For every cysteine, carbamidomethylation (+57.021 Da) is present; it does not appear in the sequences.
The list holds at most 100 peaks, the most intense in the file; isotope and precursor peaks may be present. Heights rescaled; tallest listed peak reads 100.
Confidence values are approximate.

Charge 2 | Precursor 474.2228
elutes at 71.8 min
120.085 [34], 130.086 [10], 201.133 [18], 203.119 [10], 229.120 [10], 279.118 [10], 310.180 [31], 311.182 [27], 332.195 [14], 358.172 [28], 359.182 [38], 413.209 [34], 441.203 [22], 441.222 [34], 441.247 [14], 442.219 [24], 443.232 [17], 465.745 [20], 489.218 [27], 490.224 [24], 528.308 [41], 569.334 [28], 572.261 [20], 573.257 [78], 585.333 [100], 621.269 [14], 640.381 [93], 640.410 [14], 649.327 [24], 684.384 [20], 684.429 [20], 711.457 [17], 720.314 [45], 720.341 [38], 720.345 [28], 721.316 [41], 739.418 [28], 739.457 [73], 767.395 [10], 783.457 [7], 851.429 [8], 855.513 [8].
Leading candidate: EVFMMYK
P(correct): 90%
PTMs: none | Molecular formula: C44H66N8O11S2 | Error: +1.9 ppm | Matched intensity: 13% | Backbone bonds with an ion: 4 of 6 | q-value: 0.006 | Observed mass: 946.431 Da | Order not shown by the fragments: E1-V2, Y6-K7
Marked peaks:
mz,ion
441.222,y3
310.180,y2
358.172,b3-H2O
489.218,b4-H2O
572.261,y4
130.086,y1-NH3
229.120,b2

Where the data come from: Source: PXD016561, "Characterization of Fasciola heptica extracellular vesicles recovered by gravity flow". Sample source (organism): Fasciola hepatica. The study characterises the protein cargo of extracellular vesicles released in vitro by adult Fasciola hepatica and isolated by a gravity flow dialysis method, comparing it with vesicles from differential centrifugation, and tests their immunomodulatory effects on murine dendritic cells. The deposited data are a shotgun proteomics identification of the gravity-flow vesicles. Extracellular vesicles from 5 h adult worm excretory-secretory culture, concentrated by gravity flow dialysis (1000 kDa) and 0.2 µm filtered; in-solution trypsin digestion, C18 stage tip, nanoLC-ESI-MS/MS on Orbitrap Fusion, Mascot/Scaffold search. Experimental condition: material: extracellular vesicles from excretory-secretory products; time: adult stage, 5 h culture; extract: gravity flow dialysis isolation. The peptides result from digestion with trypsin.